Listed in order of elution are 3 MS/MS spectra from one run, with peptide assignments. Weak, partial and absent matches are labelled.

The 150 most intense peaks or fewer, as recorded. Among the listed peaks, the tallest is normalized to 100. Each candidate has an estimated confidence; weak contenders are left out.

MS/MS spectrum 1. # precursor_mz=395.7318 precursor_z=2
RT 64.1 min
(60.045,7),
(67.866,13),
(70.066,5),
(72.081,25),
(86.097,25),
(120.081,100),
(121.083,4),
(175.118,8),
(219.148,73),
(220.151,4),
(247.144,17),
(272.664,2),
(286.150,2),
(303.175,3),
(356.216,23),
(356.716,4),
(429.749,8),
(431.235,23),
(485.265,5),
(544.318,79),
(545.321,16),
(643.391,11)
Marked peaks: 175.118 y1, 303.175 y3, 431.235 y4, 544.318 y5, 272.664 y5^2, 247.144 b2, 286.150 y3-NH3, 219.148 a2, 72.081 imm(V), 86.097 imm(L/I), 120.081 imm(F), 121.083 imm(F) isotope, 220.151 a2 isotope, 545.321 y5 isotope
Matches:
* VFIQAGR (prob. 0.70)

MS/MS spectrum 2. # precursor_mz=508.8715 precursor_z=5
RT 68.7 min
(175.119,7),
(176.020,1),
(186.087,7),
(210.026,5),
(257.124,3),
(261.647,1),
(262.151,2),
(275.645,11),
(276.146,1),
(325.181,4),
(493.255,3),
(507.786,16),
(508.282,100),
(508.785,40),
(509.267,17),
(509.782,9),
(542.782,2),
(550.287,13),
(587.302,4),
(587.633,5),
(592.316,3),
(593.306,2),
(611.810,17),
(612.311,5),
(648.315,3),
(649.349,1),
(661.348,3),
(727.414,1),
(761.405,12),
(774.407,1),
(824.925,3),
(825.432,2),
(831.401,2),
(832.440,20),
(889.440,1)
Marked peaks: nothing assigned
Matches: unassigned

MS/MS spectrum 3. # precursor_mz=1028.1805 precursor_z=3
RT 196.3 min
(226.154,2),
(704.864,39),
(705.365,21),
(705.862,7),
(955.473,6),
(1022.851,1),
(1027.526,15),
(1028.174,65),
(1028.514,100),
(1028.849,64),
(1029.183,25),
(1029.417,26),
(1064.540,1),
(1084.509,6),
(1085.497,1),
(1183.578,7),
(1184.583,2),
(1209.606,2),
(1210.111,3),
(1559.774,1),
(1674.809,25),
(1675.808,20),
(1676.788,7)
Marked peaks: 955.473 y8, 1084.509 y9, 1183.578 y10, 704.864 y12^2, 1559.774 b14, 1674.809 b15, 1064.540 b19^2, 1028.174 p^3, 226.154 internal-PK, 705.365 y12^2 isotope, 705.862 y12^2 2nd isotope, 1028.514 p^3 isotope, 1028.849 p^3 2nd isotope, 1029.183 p^3 3rd isotope, 1184.583 y10 isotope, 1675.808 b15 isotope
Matches:
* FVGPNDRIVVEAFDDPKVEGVTC(+57.02)YLSR (prob. 0.60)

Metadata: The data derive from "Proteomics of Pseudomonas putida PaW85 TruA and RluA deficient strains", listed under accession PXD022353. The sample is from Pseudomonas putida KT2440. Experimental condition: strain: PaW85 (KT2440 isogenic); material: whole cells; genotype: wild type; medium: M9 glucose + casamino acids; time: mid-log phase. Digested with trypsin. The measurements were made on LTQ Orbitrap XL.